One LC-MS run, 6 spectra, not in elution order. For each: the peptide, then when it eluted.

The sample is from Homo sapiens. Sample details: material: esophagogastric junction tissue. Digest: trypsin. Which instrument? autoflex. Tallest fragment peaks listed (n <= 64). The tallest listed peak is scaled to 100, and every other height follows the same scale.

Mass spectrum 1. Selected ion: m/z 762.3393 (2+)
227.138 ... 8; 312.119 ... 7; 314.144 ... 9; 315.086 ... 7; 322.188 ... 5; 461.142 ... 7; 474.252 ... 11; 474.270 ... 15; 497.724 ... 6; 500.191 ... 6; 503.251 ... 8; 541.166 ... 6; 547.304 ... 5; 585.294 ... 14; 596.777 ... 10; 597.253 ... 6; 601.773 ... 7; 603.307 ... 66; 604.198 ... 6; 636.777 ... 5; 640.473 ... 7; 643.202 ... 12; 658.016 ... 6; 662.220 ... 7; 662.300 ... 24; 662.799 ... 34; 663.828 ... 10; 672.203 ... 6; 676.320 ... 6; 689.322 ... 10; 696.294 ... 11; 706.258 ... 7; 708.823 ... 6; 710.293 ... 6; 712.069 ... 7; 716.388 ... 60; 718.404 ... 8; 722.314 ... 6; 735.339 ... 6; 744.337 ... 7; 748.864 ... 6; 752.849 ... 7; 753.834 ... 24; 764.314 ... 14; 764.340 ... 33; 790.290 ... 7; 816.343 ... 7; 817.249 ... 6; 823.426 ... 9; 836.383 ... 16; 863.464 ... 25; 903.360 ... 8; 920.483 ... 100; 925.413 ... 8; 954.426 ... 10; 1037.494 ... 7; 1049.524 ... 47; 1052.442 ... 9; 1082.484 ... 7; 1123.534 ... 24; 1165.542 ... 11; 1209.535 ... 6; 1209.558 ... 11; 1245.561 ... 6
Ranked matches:
1) EANC[+57.0215]EGFIEEAVR | 0.99
Peak labels:
227.138 ... 8 "?"; 312.119 ... 7 "?"; 314.144 ... 9 "?"; 315.086 ... 7 "?"; 322.188 ... 5 "?"; 461.142 ... 7 "int. NC[+57.0215]EG"; 474.252 ... 11 "?"; 474.270 ... 15 "y_4"; 497.724 ... 6 "?"; 500.191 ... 6 "?"; 503.251 ... 8 "?"; 541.166 ... 6 "?"; 547.304 ... 5 "?"; 585.294 ... 14 "y_5-H2O"; 596.777 ... 10 "y_10-NH3(2+)"; 597.253 ... 6 "?"; 601.773 ... 7 "?"; 603.307 ... 66 "y_5"; 604.198 ... 6 "b_5"; 636.777 ... 5 "?"; 640.473 ... 7 "?"; 643.202 ... 12 "b_6-H2O"; 658.016 ... 6 "?"; 662.220 ... 7 "?"; 662.300 ... 24 "y_11(2+)"; 662.799 ... 34 "y_11(2+)+i"; 663.828 ... 10 "?"; 672.203 ... 6 "?"; 676.320 ... 6 "?"; 689.322 ... 10 "y_12-NH3(2+)"; 696.294 ... 11 "?"; 706.258 ... 7 "?"; 708.823 ... 6 "?"; 710.293 ... 6 "?"; 712.069 ... 7 "?"; 716.388 ... 60 "y_6"; 718.404 ... 8 "?"; 722.314 ... 6 "?"; 735.339 ... 6 "?"; 744.337 ... 7 "?"; 748.864 ... 6 "?"; 752.849 ... 7 "?"; 753.834 ... 24 "precursor-NH3(2+)"; 764.314 ... 14 "?"; 764.340 ... 33 "?"; 790.290 ... 7 "b_7-H2O"; 816.343 ... 7 "?"; 817.249 ... 6 "?"; 823.426 ... 9 "?"; 836.383 ... 16 "?"; 863.464 ... 25 "y_7"; 903.360 ... 8 "b_8-H2O"; 920.483 ... 100 "y_8"; 925.413 ... 8 "?"; 954.426 ... 10 "?"; 1037.494 ... 7 "?"; 1049.524 ... 47 "y_9"; 1052.442 ... 9 "?"; 1082.484 ... 7 "?"; 1123.534 ... 24 "?"; 1165.542 ... 11 "?"; 1209.535 ... 6 "?"; 1209.558 ... 11 "y_10"; 1245.561 ... 6 "?"
RT (min): 45.0

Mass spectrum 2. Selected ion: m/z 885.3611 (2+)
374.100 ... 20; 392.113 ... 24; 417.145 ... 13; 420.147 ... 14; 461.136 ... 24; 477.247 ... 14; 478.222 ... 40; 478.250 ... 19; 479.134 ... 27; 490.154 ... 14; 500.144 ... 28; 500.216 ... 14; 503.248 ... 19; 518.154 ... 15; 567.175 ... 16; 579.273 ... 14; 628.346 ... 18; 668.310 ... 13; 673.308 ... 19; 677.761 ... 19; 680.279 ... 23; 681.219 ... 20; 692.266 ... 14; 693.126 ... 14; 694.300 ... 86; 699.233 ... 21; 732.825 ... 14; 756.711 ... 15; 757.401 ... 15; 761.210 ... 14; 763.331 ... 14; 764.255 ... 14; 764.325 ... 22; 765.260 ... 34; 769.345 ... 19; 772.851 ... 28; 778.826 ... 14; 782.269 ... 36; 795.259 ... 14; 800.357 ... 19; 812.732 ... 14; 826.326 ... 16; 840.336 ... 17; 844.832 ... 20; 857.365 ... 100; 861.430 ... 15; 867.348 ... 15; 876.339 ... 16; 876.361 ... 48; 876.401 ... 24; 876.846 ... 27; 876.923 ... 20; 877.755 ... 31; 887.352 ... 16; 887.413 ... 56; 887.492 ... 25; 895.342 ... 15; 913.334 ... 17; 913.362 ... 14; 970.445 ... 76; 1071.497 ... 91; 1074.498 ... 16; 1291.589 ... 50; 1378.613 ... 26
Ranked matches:
1) EDM[+15.9949]SGYTIYDTSTDR | 0.99
Peak labels:
374.100 ... 20 "b_3-H2O"; 392.113 ... 24 "b_3"; 417.145 ... 13 "?"; 420.147 ... 14 "?"; 461.136 ... 24 "b_4-H2O"; 477.247 ... 14 "?"; 478.222 ... 40 "y_4"; 478.250 ... 19 "?"; 479.134 ... 27 "?"; 490.154 ... 14 "?"; 500.144 ... 28 "?"; 500.216 ... 14 "?"; 503.248 ... 19 "?"; 518.154 ... 15 "b_5-H2O"; 567.175 ... 16 "?"; 579.273 ... 14 "y_5"; 628.346 ... 18 "?"; 668.310 ... 13 "?"; 673.308 ... 19 "?"; 677.761 ... 19 "?"; 680.279 ... 23 "?"; 681.219 ... 20 "b_6-H2O"; 692.266 ... 14 "?"; 693.126 ... 14 "?"; 694.300 ... 86 "y_6"; 699.233 ... 21 "b_6"; 732.825 ... 14 "?"; 756.711 ... 15 "?"; 757.401 ... 15 "?"; 761.210 ... 14 "?"; 763.331 ... 14 "y_13(2+)"; 764.255 ... 14 "?"; 764.325 ... 22 "?"; 765.260 ... 34 "?"; 769.345 ... 19 "?"; 772.851 ... 28 "?"; 778.826 ... 14 "?"; 782.269 ... 36 "b_7-H2O"; 795.259 ... 14 "?"; 800.357 ... 19 "?"; 812.732 ... 14 "?"; 826.326 ... 16 "?"; 840.336 ... 17 "y_7-NH3"; 844.832 ... 20 "?"; 857.365 ... 100 "y_7"; 861.430 ... 15 "?"; 867.348 ... 15 "?"; 876.339 ... 16 "?"; 876.361 ... 48 "precursor-H2O(2+)"; 876.401 ... 24 "?"; 876.846 ... 27 "precursor-NH3(2+)"; 876.923 ... 20 "?"; 877.755 ... 31 "?"; 887.352 ... 16 "?"; 887.413 ... 56 "?"; 887.492 ... 25 "?"; 895.342 ... 15 "?"; 913.334 ... 17 "?"; 913.362 ... 14 "b_8"; 970.445 ... 76 "y_8"; 1071.497 ... 91 "y_9"; 1074.498 ... 16 "?"; 1291.589 ... 50 "y_11"; 1378.613 ... 26 "y_12"
RT (min): 29.7

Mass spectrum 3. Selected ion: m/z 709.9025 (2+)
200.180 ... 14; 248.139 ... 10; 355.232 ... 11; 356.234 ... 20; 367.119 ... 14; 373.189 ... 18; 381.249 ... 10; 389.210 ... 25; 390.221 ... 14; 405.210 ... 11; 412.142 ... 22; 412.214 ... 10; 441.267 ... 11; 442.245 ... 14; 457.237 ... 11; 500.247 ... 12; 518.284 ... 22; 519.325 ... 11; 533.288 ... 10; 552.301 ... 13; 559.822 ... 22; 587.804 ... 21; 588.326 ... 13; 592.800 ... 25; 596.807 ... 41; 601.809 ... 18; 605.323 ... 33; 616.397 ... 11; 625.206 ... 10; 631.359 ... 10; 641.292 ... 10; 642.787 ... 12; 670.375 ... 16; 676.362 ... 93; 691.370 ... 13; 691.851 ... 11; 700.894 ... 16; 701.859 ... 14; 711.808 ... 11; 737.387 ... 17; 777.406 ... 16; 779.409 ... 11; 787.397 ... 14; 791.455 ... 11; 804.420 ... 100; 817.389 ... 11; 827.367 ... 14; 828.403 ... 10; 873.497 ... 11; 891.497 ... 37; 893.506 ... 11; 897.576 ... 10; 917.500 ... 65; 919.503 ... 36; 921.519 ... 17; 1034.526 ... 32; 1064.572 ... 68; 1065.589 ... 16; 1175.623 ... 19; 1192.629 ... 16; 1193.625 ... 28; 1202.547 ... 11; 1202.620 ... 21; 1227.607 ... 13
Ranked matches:
1) LIQFLQASITER | 0.99
Peak labels:
200.180 ... 14 "?"; 248.139 ... 10 "?"; 355.232 ... 11 "b_3"; 356.234 ... 20 "?"; 367.119 ... 14 "?"; 373.189 ... 18 "?"; 381.249 ... 10 "?"; 389.210 ... 25 "?"; 390.221 ... 14 "?"; 405.210 ... 11 "y_3"; 412.142 ... 22 "?"; 412.214 ... 10 "?"; 441.267 ... 11 "?"; 442.245 ... 14 "?"; 457.237 ... 11 "?"; 500.247 ... 12 "?"; 518.284 ... 22 "?"; 519.325 ... 11 "?"; 533.288 ... 10 "?"; 552.301 ... 13 "?"; 559.822 ... 22 "?"; 587.804 ... 21 "?"; 588.326 ... 13 "?"; 592.800 ... 25 "?"; 596.807 ... 41 "?"; 601.809 ... 18 "?"; 605.323 ... 33 "y_5"; 616.397 ... 11 "?"; 625.206 ... 10 "?"; 631.359 ... 10 "?"; 641.292 ... 10 "?"; 642.787 ... 12 "?"; 670.375 ... 16 "?"; 676.362 ... 93 "y_6"; 691.370 ... 13 "?"; 691.851 ... 11 "?"; 700.894 ... 16 "precursor-H2O(2+)"; 701.859 ... 14 "?"; 711.808 ... 11 "?"; 737.387 ... 17 "?"; 777.406 ... 16 "?"; 779.409 ... 11 "?"; 787.397 ... 14 "y_7-NH3"; 791.455 ... 11 "?"; 804.420 ... 100 "y_7"; 817.389 ... 11 "?"; 827.367 ... 14 "?"; 828.403 ... 10 "?"; 873.497 ... 11 "?"; 891.497 ... 37 "?"; 893.506 ... 11 "?"; 897.576 ... 10 "?"; 917.500 ... 65 "y_8"; 919.503 ... 36 "?"; 921.519 ... 17 "?"; 1034.526 ... 32 "?"; 1064.572 ... 68 "y_9"; 1065.589 ... 16 "?"; 1175.623 ... 19 "?"; 1192.629 ... 16 "y_10"; 1193.625 ... 28 "?"; 1202.547 ... 11 "?"; 1202.620 ... 21 "?"; 1227.607 ... 13 "?"
RT (min): 64.3

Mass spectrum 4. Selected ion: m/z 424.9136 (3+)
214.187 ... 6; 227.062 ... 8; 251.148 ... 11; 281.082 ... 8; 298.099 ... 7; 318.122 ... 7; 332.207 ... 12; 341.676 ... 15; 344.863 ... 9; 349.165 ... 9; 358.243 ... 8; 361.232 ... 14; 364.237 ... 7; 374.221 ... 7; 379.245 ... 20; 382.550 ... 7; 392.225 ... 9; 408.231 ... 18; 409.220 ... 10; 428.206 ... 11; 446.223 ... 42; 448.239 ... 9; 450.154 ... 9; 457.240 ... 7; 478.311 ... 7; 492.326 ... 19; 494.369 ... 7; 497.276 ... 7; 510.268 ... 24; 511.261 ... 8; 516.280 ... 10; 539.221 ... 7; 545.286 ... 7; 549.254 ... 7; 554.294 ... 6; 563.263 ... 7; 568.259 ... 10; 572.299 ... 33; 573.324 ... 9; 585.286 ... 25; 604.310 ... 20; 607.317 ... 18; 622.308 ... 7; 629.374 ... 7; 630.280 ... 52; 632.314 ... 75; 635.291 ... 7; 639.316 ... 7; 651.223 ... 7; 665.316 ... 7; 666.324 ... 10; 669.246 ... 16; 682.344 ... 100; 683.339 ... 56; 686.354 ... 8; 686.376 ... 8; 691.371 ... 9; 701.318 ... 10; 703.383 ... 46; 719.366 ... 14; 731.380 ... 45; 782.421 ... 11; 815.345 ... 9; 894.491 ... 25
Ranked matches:
1) KIHLVPC[+57.0215]HLR | 0.99
Peak labels:
214.187 ... 6 "?"; 227.062 ... 8 "?"; 251.148 ... 11 "?"; 281.082 ... 8 "?"; 298.099 ... 7 "?"; 318.122 ... 7 "?"; 332.207 ... 12 "?"; 341.676 ... 15 "y_5(2+)"; 344.863 ... 9 "?"; 349.165 ... 9 "?"; 358.243 ... 8 "?"; 361.232 ... 14 "b_3-H2O"; 364.237 ... 7 "?"; 374.221 ... 7 "?"; 379.245 ... 20 "b_3"; 382.550 ... 7 "?"; 392.225 ... 9 "?"; 408.231 ... 18 "y_3-NH3"; 409.220 ... 10 "?"; 428.206 ... 11 "?"; 446.223 ... 42 "?"; 448.239 ... 9 "?"; 450.154 ... 9 "?"; 457.240 ... 7 "?"; 478.311 ... 7 "?"; 492.326 ... 19 "b_4"; 494.369 ... 7 "?"; 497.276 ... 7 "?"; 510.268 ... 24 "?"; 511.261 ... 8 "?"; 516.280 ... 10 "y_8(2+)"; 539.221 ... 7 "?"; 545.286 ... 7 "?"; 549.254 ... 7 "?"; 554.294 ... 6 "?"; 563.263 ... 7 "?"; 568.259 ... 10 "y_4-NH3"; 572.299 ... 33 "?"; 573.324 ... 9 "?"; 585.286 ... 25 "y_4"; 604.310 ... 20 "?"; 607.317 ... 18 "?"; 622.308 ... 7 "?"; 629.374 ... 7 "?"; 630.280 ... 52 "?"; 632.314 ... 75 "?"; 635.291 ... 7 "?"; 639.316 ... 7 "?"; 651.223 ... 7 "?"; 665.316 ... 7 "y_5-NH3"; 666.324 ... 10 "?"; 669.246 ... 16 "?"; 682.344 ... 100 "y_5"; 683.339 ... 56 "?"; 686.354 ... 8 "?"; 686.376 ... 8 "?"; 691.371 ... 9 "?"; 701.318 ... 10 "?"; 703.383 ... 46 "?"; 719.366 ... 14 "?"; 731.380 ... 45 "?"; 782.421 ... 11 "?"; 815.345 ... 9 "?"; 894.491 ... 25 "y_7"
Another precursor seems to contribute: SYRPGAVVPSDK (3+), giving y_4 446.22, y_5 545.29, b_6 632.31, b_7 731.38
RT (min): 14.8

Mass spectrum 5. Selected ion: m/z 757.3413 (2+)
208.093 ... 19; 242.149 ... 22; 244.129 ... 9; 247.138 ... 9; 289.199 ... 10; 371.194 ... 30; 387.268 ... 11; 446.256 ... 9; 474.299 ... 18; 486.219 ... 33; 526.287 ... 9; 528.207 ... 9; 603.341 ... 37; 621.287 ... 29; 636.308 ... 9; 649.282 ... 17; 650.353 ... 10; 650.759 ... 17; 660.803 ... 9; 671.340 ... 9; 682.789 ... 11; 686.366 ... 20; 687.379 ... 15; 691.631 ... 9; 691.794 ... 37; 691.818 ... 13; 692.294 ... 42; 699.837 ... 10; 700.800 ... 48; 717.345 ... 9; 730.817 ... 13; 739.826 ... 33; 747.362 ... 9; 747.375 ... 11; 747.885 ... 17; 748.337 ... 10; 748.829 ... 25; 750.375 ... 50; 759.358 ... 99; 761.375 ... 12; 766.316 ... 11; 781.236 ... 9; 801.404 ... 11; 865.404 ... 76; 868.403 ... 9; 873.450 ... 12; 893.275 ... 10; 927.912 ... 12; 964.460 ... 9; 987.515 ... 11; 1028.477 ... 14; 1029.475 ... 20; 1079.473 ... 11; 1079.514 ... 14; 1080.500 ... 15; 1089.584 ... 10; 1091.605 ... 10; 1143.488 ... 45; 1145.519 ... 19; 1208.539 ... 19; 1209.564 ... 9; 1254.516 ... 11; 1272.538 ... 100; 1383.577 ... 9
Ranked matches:
1) LQEDYDM[+15.9949]ESVLR | 0.99
Peak labels:
208.093 ... 19 "?"; 242.149 ... 22 "b_2"; 244.129 ... 9 "?"; 247.138 ... 9 "?"; 289.199 ... 10 "?"; 371.194 ... 30 "b_3"; 387.268 ... 11 "y_3"; 446.256 ... 9 "?"; 474.299 ... 18 "y_4"; 486.219 ... 33 "b_4"; 526.287 ... 9 "?"; 528.207 ... 9 "?"; 603.341 ... 37 "y_5"; 621.287 ... 29 "a_5"; 636.308 ... 9 "?"; 649.282 ... 17 "b_5"; 650.353 ... 10 "?"; 650.759 ... 17 "?"; 660.803 ... 9 "?"; 671.340 ... 9 "?"; 682.789 ... 11 "?"; 686.366 ... 20 "?"; 687.379 ... 15 "?"; 691.631 ... 9 "?"; 691.794 ... 37 "y_11-H2O(2+)"; 691.818 ... 13 "?"; 692.294 ... 42 "y_11-NH3(2+)"; 699.837 ... 10 "?"; 700.800 ... 48 "y_11(2+)"; 717.345 ... 9 "?"; 730.817 ... 13 "?"; 739.826 ... 33 "?"; 747.362 ... 9 "?"; 747.375 ... 11 "?"; 747.885 ... 17 "?"; 748.337 ... 10 "precursor-H2O(2+)"; 748.829 ... 25 "precursor-NH3(2+)"; 750.375 ... 50 "y_6"; 759.358 ... 99 "?"; 761.375 ... 12 "?"; 766.316 ... 11 "?"; 781.236 ... 9 "?"; 801.404 ... 11 "y_7-CH4SO"; 865.404 ... 76 "y_7"; 868.403 ... 9 "?"; 873.450 ... 12 "?"; 893.275 ... 10 "?"; 927.912 ... 12 "?"; 964.460 ... 9 "?"; 987.515 ... 11 "?"; 1028.477 ... 14 "y_8"; 1029.475 ... 20 "?"; 1079.473 ... 11 "?"; 1079.514 ... 14 "?"; 1080.500 ... 15 "?"; 1089.584 ... 10 "?"; 1091.605 ... 10 "?"; 1143.488 ... 45 "y_9"; 1145.519 ... 19 "?"; 1208.539 ... 19 "y_10-CH4SO"; 1209.564 ... 9 "?"; 1254.516 ... 11 "y_10-H2O"; 1272.538 ... 100 "y_10"; 1383.577 ... 9 "y_11-NH3"
RT (min): 33.1

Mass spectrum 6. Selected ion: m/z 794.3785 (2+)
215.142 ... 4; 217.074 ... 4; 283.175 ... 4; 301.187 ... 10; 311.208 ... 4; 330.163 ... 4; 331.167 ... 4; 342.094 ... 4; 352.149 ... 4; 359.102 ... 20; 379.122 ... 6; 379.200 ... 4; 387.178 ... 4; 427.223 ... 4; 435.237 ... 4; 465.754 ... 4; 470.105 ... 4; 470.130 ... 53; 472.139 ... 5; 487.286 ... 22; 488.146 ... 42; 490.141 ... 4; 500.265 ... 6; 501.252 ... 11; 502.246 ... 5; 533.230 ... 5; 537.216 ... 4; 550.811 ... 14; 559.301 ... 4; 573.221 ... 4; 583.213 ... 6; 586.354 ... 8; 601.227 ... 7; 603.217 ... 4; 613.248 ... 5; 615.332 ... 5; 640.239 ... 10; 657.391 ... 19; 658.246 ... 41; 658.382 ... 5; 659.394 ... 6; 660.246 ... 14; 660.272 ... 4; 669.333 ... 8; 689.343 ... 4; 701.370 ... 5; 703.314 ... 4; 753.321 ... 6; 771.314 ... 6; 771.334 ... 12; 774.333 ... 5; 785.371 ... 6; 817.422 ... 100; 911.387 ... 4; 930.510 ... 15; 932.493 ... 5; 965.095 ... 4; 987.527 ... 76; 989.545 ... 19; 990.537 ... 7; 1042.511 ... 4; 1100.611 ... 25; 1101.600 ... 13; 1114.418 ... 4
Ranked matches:
1) [-17.0265]-QC[+57.0215]SELGIC[+57.0215]AVSVGPK | 0.99
Peak labels:
215.142 ... 4 "?"; 217.074 ... 4 "?"; 283.175 ... 4 "y_3-H2O"; 301.187 ... 10 "y_3"; 311.208 ... 4 "?"; 330.163 ... 4 "int. SEL"; 331.167 ... 4 "?"; 342.094 ... 4 "?"; 352.149 ... 4 "?"; 359.102 ... 20 "b_3"; 379.122 ... 6 "?"; 379.200 ... 4 "?"; 387.178 ... 4 "?"; 427.223 ... 4 "?"; 435.237 ... 4 "?"; 465.754 ... 4 "y_9(2+)"; 470.105 ... 4 "?"; 470.130 ... 53 "b_4-H2O"; 472.139 ... 5 "?"; 487.286 ... 22 "y_5"; 488.146 ... 42 "b_4"; 490.141 ... 4 "?"; 500.265 ... 6 "?"; 501.252 ... 11 "?"; 502.246 ... 5 "?"; 533.230 ... 5 "?"; 537.216 ... 4 "?"; 550.811 ... 14 "y_11(2+)"; 559.301 ... 4 "?"; 573.221 ... 4 "?"; 583.213 ... 6 "b_5-H2O"; 586.354 ... 8 "y_6"; 601.227 ... 7 "b_5"; 603.217 ... 4 "?"; 613.248 ... 5 "?"; 615.332 ... 5 "y_12(2+)"; 640.239 ... 10 "b_6-H2O"; 657.391 ... 19 "y_7"; 658.246 ... 41 "b_6"; 658.382 ... 5 "?"; 659.394 ... 6 "?"; 660.246 ... 14 "?"; 660.272 ... 4 "?"; 669.333 ... 8 "?"; 689.343 ... 4 "?"; 701.370 ... 5 "?"; 703.314 ... 4 "?"; 753.321 ... 6 "b_7-H2O"; 771.314 ... 6 "?"; 771.334 ... 12 "b_7"; 774.333 ... 5 "?"; 785.371 ... 6 "precursor-H2O(2+)"; 817.422 ... 100 "y_8"; 911.387 ... 4 "?"; 930.510 ... 15 "y_9"; 932.493 ... 5 "?"; 965.095 ... 4 "?"; 987.527 ... 76 "y_10"; 989.545 ... 19 "?"; 990.537 ... 7 "?"; 1042.511 ... 4 "?"; 1100.611 ... 25 "y_11"; 1101.600 ... 13 "?"; 1114.418 ... 4 "?"
RT (min): 58.6